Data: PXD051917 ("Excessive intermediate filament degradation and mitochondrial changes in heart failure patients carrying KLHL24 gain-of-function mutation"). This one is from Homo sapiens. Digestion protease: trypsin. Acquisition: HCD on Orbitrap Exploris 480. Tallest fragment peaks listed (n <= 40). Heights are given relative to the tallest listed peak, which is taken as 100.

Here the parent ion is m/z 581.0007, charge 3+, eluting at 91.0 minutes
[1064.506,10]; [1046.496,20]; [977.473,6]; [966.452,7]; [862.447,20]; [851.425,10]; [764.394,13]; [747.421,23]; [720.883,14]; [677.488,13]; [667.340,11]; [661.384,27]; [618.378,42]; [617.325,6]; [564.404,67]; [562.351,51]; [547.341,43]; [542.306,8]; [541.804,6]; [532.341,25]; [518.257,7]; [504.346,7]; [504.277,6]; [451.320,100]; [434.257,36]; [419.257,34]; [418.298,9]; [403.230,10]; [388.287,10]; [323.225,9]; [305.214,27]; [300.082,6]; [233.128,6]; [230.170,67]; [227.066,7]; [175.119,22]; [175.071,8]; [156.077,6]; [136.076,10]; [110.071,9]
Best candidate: (+304.21)-ELAEDDSILK(+304.21), high, 99%
Precursor error: +0.0 ppm; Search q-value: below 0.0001; Protein: ATP synthase F(0) complex subunit e, mitochondrial (ATP5ME, P56385); Position in protein: 60-69; Protein's organism: Homo sapiens; Residues whose order the peaks leave open: none
Labelled peaks: 305.214 intact tag | 434.257 b1+ | 451.320 y1+ | 547.341 b2+ | 564.404 y2+ | 618.378 b3+ | 677.488 y3+ | 747.421 b4+ | 862.447 b5+ | 977.473 b6+ | 1046.496 b7-H2O+ | 1064.506 b7+
Probably co-isolated: (+304.21)-NIEIDSPYEISR (3+, m/z 580.64): 175.119 y1+ | 504.277 y4+ | 532.341 b2+ | 661.384 b3+ | 667.340 y5+ | 764.394 y6+ | 851.425 y7+ | 966.452 y8+